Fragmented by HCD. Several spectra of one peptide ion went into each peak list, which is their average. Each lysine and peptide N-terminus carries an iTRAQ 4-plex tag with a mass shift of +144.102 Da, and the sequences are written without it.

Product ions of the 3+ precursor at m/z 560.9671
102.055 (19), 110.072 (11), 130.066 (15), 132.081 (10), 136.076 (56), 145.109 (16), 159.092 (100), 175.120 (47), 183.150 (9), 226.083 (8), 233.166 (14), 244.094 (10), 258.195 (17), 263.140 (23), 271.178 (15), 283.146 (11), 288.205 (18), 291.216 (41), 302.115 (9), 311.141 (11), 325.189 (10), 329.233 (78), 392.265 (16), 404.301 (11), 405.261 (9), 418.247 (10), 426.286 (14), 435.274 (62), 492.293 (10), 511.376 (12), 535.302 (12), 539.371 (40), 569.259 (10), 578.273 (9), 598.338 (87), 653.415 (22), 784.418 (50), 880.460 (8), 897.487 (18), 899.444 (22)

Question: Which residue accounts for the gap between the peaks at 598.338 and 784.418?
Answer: The separation is 186.080, consistent with tryptophan (W) at residue mass 186.079.

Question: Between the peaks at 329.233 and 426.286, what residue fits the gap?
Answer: Subtraction gives 97.053, which matches the residue mass of proline (P) (97.053).

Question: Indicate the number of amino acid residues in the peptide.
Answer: Residues: 12.

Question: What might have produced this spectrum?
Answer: LAPLNEDWYFIR - 0.99

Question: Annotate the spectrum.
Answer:
175.12,y1
288.21,y2
435.27,y3
598.34,y4
784.42,y5
899.44,y6
258.20,b1
329.23,b2
426.29,b3
539.37,b4
653.42,b5
897.49,b7
271.18,y2-17
418.25,y3-17
880.46,b7-17
511.38,a4
226.08,internal NE-18
244.09,internal NE
283.15,internal YF-28
302.12,internal DW
311.14,internal YF
325.19,internal PLN
569.26,internal PLNED
102.06,imm. E
136.08,imm. Y
159.09,imm. W
145.11,cleaved tag

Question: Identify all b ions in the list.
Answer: b1, b2, b3, b4, b5 and b7.

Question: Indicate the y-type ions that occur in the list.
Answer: y1, y2, y3, y4, y5 and y6.